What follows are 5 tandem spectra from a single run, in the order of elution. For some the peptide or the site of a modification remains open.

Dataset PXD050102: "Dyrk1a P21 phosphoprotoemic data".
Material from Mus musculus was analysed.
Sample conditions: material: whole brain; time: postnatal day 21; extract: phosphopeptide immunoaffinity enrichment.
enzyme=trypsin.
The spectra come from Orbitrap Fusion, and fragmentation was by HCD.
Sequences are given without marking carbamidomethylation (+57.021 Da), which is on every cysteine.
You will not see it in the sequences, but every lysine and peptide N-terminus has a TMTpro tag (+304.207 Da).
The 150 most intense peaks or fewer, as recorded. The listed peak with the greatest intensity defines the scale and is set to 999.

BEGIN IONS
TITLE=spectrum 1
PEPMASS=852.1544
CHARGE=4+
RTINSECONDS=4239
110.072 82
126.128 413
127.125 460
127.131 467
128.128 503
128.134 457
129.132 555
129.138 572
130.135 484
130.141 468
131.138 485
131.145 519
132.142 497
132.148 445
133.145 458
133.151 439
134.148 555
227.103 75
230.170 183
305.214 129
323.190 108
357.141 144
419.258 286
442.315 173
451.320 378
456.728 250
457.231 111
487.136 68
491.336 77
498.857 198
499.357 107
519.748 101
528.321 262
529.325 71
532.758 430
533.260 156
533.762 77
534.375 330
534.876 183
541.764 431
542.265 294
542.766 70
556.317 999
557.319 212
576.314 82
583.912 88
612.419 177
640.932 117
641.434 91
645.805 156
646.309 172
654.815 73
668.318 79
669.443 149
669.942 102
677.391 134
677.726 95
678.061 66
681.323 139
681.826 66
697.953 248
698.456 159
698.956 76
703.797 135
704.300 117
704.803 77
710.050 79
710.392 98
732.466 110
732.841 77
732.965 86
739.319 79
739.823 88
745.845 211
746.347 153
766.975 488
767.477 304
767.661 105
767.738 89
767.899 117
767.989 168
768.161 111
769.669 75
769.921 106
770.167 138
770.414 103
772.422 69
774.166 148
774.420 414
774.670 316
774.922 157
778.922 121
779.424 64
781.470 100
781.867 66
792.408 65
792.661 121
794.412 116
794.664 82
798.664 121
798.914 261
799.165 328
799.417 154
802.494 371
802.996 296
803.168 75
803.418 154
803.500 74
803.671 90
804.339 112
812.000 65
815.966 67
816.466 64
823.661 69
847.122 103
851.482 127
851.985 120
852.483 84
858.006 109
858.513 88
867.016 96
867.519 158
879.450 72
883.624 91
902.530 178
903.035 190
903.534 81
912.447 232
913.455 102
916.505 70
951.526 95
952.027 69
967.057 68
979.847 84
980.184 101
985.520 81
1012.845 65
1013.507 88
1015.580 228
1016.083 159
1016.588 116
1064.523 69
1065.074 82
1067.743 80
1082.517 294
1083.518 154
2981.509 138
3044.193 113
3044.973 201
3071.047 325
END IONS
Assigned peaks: 451.320 y1, 883.624 y2, 442.315 y2^2+, 498.857 y3^2+, 1067.743 y4, 534.375 y4^2+, 583.912 y5^2+, 612.419 y6^2+, 640.932 y7^2+, 669.443 y8^2+, 697.953 y9^2+, 419.258 b1, 556.317 b2, 912.447 b6, 456.728 b6^2+, 1013.507 b7, 703.797 b10^2+, 739.319 b11^2+, 732.466 y10-H3PO4^2+, 815.966 y11-H3PO4^2+, 951.526 y14-H3PO4^2+, 1082.517 b8-H3PO4, 541.764 b8-H3PO4^2+, 654.815 b10-H3PO4^2+, 528.321 a2, 357.141 PGSD internal, 110.072 immonium H, 305.214 intact tag, 126.128 tag reporter, 127.125 tag reporter, 127.131 tag reporter, 128.128 tag reporter, 128.134 tag reporter, 129.132 tag reporter, 129.138 tag reporter, 130.135 tag reporter, 130.141 tag reporter, 131.138 tag reporter, 131.145 tag reporter, 132.142 tag reporter, 132.148 tag reporter, 133.145 tag reporter, 133.151 tag reporter, 134.148 tag reporter, 457.231 b6^2+ iso1, 499.357 y3^2+ iso1, 529.325 a2 iso1, 534.876 y4^2+ iso1, 542.265 b8-H3PO4^2+ iso1, 542.766 b8-H3PO4^2+ iso2, 557.319 b2 iso1, 641.434 y7^2+ iso1, 669.942 y8^2+ iso1, 698.456 y9^2+ iso1, 698.956 y9^2+ iso2, 704.300 b10^2+ iso1, 704.803 b10^2+ iso2, 732.965 y10-H3PO4^2+ iso1, 739.823 b11^2+ iso1, 816.466 y11-H3PO4^2+ iso1, 913.455 b6 iso1, 952.027 y14-H3PO4^2+ iso1, 1083.518 b8-H3PO4 iso1
Candidates:
* NHPGSDTS[Phospho]PEAEAS[Phospho]S[Phospho]GGGGVALKK (0.99)
Elemental formula: C116[13C]21H227N32[15N]6O55P3
Bond coverage: 15 of 23
Protein's organism: Mus musculus

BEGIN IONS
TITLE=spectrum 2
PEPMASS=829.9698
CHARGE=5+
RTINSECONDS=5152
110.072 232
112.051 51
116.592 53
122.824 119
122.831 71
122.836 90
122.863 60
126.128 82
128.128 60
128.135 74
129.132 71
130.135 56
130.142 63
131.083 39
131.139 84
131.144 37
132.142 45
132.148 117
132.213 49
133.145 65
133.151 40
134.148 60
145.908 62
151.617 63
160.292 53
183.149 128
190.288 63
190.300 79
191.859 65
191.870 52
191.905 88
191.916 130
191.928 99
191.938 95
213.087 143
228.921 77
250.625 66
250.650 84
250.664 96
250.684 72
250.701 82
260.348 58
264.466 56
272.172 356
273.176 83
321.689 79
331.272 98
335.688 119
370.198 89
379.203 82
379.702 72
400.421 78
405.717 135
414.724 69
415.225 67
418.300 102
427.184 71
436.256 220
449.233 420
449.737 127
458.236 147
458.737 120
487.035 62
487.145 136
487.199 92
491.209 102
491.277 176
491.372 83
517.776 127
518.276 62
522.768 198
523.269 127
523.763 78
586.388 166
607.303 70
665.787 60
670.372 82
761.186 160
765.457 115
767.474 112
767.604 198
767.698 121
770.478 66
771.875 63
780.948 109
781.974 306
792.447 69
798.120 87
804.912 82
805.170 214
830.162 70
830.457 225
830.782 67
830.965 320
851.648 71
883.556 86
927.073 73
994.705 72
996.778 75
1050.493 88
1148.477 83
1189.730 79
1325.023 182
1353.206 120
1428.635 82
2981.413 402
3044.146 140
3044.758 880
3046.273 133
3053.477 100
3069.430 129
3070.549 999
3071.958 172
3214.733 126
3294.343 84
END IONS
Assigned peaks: 272.172 y2, 1148.477 y9, 436.256 b1, 670.372 b3, 335.688 b3^2+, 379.203 b4^2+, 414.724 b5^2+, 458.236 b6^2+, 607.303 y5-H3PO4, 1050.493 y9-H3PO4, 370.198 b4-H2O^2+, 405.717 b5-H2O^2+, 449.233 b6-H2O^2+, 522.768 b7-H2O^2+, 427.184 PDVD internal, 110.072 immonium H, 126.128 tag reporter, 128.128 tag reporter, 128.135 tag reporter, 129.132 tag reporter, 130.135 tag reporter, 130.142 tag reporter, 131.139 tag reporter, 131.144 tag reporter, 132.142 tag reporter, 132.148 tag reporter, 133.145 tag reporter, 133.151 tag reporter, 134.148 tag reporter, 273.176 y2 iso1, 379.702 b4^2+ iso1, 415.225 b5^2+ iso1, 449.737 b6-H2O^2+ iso1, 458.737 b6^2+ iso1, 523.269 b7-H2O^2+ iso1
Candidates:
* MPHSASFPDVDTTSNYHAQDYGSALSLQDHES[Phospho]PR picked at isotope +1 (0.55)

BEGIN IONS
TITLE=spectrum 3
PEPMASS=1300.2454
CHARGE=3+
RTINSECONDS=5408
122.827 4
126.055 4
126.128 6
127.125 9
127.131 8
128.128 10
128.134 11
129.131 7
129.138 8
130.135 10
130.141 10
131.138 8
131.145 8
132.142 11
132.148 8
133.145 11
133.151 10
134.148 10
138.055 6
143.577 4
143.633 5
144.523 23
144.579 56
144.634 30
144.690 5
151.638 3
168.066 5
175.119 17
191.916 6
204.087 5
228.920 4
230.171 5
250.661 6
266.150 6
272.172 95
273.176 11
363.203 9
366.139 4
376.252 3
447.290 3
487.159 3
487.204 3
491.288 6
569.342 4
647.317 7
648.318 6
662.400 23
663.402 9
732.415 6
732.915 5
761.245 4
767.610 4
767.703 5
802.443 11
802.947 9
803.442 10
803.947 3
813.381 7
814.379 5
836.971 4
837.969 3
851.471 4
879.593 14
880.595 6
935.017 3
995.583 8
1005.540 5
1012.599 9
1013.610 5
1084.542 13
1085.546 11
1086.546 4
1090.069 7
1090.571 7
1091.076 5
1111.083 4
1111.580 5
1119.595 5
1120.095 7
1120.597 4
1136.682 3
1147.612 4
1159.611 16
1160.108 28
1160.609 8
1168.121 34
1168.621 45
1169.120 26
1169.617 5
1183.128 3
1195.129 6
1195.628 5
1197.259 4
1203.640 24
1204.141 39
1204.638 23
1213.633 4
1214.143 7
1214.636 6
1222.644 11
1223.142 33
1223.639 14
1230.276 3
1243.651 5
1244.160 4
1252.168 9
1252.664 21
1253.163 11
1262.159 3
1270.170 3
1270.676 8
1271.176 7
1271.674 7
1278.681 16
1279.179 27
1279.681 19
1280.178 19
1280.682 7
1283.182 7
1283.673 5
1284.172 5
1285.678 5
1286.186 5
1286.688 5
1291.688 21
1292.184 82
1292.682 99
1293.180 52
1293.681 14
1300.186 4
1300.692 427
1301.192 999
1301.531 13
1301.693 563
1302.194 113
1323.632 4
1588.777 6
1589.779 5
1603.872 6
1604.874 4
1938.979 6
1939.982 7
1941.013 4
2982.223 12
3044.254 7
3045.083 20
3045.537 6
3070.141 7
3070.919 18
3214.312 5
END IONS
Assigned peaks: 175.119 y1, 272.172 y2, 647.317 y5, 1084.542 y10, 376.252 b1, 447.290 b2, 879.593 b3, 1136.682 b5, 732.415 b8^2+, 1603.872 b10-H3PO4, 802.443 b10-H3PO4^2+, 935.017 b13-H3PO4^2+, 126.128 tag reporter, 127.125 tag reporter, 127.131 tag reporter, 128.128 tag reporter, 128.134 tag reporter, 129.131 tag reporter, 129.138 tag reporter, 130.135 tag reporter, 130.141 tag reporter, 131.138 tag reporter, 131.145 tag reporter, 132.142 tag reporter, 132.148 tag reporter, 133.145 tag reporter, 133.151 tag reporter, 134.148 tag reporter, 273.176 y2 iso1, 648.318 y5 iso1, 732.915 b8^2+ iso1, 802.947 b10-H3PO4^2+ iso1, 803.442 b10-H3PO4^2+ iso2, 803.947 b10-H3PO4^2+ iso3, 880.595 b3 iso1, 1085.546 y10 iso1, 1086.546 y10 iso2, 1604.874 b10-H3PO4 iso1
Candidates:
* AAKPCPTEAS[Phospho]PPAAS[Phospho]PSGDSS[Phospho]PPATAPYDPR (0.40)
* AAKPCPTEAS[Phospho]PPAASPSGDS[Phospho]S[Phospho]PPATAPYDPR (0.30)
* AAKPCPTEAS[Phospho]PPAASPS[Phospho]GDSS[Phospho]PPATAPYDPR (0.10)
* AAKPCPTEAS[Phospho]PPAAS[Phospho]PSGDS[Phospho]SPPATAPYDPR (0.05)
Protein's organism: Mus musculus

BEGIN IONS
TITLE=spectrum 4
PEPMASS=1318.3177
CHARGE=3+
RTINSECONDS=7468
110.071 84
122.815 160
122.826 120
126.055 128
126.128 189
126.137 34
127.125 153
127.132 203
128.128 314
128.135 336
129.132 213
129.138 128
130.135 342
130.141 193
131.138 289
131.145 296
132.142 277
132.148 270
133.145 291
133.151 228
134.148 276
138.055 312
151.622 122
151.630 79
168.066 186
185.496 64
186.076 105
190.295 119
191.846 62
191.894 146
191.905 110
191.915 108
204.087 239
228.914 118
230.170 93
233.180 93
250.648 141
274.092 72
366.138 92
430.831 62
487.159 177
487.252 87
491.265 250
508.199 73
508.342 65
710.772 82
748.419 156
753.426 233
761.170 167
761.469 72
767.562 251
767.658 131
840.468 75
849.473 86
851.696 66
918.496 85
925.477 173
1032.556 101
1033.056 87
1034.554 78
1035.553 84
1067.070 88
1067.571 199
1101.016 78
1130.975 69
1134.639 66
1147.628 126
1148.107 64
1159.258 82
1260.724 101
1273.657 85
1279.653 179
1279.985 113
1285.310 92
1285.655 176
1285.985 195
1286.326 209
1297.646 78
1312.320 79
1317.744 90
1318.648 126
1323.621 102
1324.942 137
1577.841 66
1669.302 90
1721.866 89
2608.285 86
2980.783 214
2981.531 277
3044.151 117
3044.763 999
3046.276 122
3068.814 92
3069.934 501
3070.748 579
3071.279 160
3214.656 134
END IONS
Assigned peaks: 753.426 y7, 925.477 y9, 1323.621 y13, 1721.866 y17, 748.419 b4, 849.473 b5, 1034.554 b8, 1147.628 b9, 1260.724 b10, 918.496 b16^2+, 1032.556 b18^2+, 1297.646 y26-H3PO4^2+, 1067.070 b19-H3PO4^2+, 1285.310 prec-H3PO4^3+, 1312.320 prec-NH3^3+, 110.071 immonium H, 126.128 tag reporter, 127.125 tag reporter, 127.132 tag reporter, 128.128 tag reporter, 128.135 tag reporter, 129.132 tag reporter, 129.138 tag reporter, 130.135 tag reporter, 130.141 tag reporter, 131.138 tag reporter, 131.145 tag reporter, 132.142 tag reporter, 132.148 tag reporter, 133.145 tag reporter, 133.151 tag reporter, 134.148 tag reporter, 1033.056 b18^2+ iso1, 1035.553 b8 iso1, 1067.571 b19-H3PO4^2+ iso1, 1285.655 prec-H3PO4^3+ iso1, 1285.985 prec-H3PO4^3+ iso2, 1286.326 prec-H3PO4^3+ iso3
Candidates:
* SQEVTAGGILGPGNHLLDS[Phospho]PSLTPGEDGDSPVPTPR picked at isotope +1 (0.85)
Elemental formula: C160[13C]7H269N44[15N]2O62P
Bond coverage: 11 of 35
Protein's organism: Mus musculus

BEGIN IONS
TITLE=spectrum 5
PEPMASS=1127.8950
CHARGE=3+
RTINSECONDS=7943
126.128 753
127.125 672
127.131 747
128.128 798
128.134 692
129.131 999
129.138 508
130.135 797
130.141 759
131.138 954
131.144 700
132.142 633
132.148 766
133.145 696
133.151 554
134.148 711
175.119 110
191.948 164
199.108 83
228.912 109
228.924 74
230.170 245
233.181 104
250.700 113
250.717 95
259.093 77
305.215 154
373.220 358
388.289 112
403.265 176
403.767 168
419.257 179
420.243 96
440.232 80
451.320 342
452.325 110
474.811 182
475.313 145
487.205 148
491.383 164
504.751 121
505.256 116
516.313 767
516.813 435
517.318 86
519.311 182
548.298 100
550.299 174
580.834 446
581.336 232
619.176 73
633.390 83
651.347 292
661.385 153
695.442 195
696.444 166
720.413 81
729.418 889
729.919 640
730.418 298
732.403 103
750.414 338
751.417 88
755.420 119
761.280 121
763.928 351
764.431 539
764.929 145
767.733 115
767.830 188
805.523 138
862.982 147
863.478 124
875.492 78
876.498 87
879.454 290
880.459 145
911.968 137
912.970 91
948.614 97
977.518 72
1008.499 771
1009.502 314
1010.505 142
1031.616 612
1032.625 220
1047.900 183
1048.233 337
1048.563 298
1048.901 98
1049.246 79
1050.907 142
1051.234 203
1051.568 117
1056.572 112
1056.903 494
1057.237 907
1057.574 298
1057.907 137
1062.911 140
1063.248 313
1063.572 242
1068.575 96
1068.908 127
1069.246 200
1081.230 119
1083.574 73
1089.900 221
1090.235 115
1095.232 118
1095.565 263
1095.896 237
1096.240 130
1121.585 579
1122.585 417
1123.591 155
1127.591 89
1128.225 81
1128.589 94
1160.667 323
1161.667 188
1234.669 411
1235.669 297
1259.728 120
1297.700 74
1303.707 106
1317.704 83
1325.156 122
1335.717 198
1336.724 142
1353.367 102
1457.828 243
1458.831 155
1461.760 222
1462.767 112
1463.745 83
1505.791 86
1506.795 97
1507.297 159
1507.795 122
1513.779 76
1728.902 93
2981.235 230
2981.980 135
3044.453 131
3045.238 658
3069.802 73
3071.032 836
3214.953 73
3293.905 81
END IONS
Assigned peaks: 175.119 y1, 373.220 y3, 805.523 y4, 403.265 y4^2+, 1031.616 y6, 516.313 y6^2+, 1160.667 y7, 580.834 y7^2+, 1259.728 y8, 1457.828 y10, 729.418 y10^2+, 911.968 y13^2+, 419.257 b1, 550.299 b2, 651.347 b3, 750.414 b4, 879.454 b5, 1008.499 b6, 1121.585 b7, 1234.669 b8, 720.413 y10-H2O^2+, 763.928 y11-H2O^2+, 862.982 y13-H3PO4^2+, 732.403 b4-H2O, 1317.704 b9-H3PO4, 1461.760 b11-H3PO4, 1095.232 prec-H3PO4^3+, 199.108 PT internal, 259.093 EQ[Deamidated] internal, 305.215 intact tag, 126.128 tag reporter, 127.125 tag reporter, 127.131 tag reporter, 128.128 tag reporter, 128.134 tag reporter, 129.131 tag reporter, 129.138 tag reporter, 130.135 tag reporter, 130.141 tag reporter, 131.138 tag reporter, 131.144 tag reporter, 132.142 tag reporter, 132.148 tag reporter, 133.145 tag reporter, 133.151 tag reporter, 134.148 tag reporter, 403.767 y4^2+ iso1, 516.813 y6^2+ iso1, 517.318 y6^2+ iso2, 581.336 y7^2+ iso1, 729.919 y10^2+ iso1, 730.418 y10^2+ iso2, 751.417 b4 iso1, 764.431 y11-H2O^2+ iso1, 764.929 y11-H2O^2+ iso2, 863.478 y13-H3PO4^2+ iso1, 880.459 b5 iso1, 1009.502 b6 iso1, 1010.505 b6 iso2, 1032.625 y6 iso1, 1095.565 prec-H3PO4^3+ iso1, 1095.896 prec-H3PO4^3+ iso2, 1096.240 prec-H3PO4^3+ iso3, 1122.585 b7 iso1, 1123.591 b7 iso2, 1161.667 y7 iso1, 1235.669 b8 iso1, 1458.831 y10 iso1, 1462.767 b11-H3PO4 iso1
Candidates:
* NMTVEQ[Deamidated]LLT[Phospho]GSPT[Phospho]SPTVEPEKPTR (0.90)
Elemental formula: C127[13C]14H237N31[15N]4O53P2S
Bond coverage: 16 of 23
Protein's organism: Mus musculus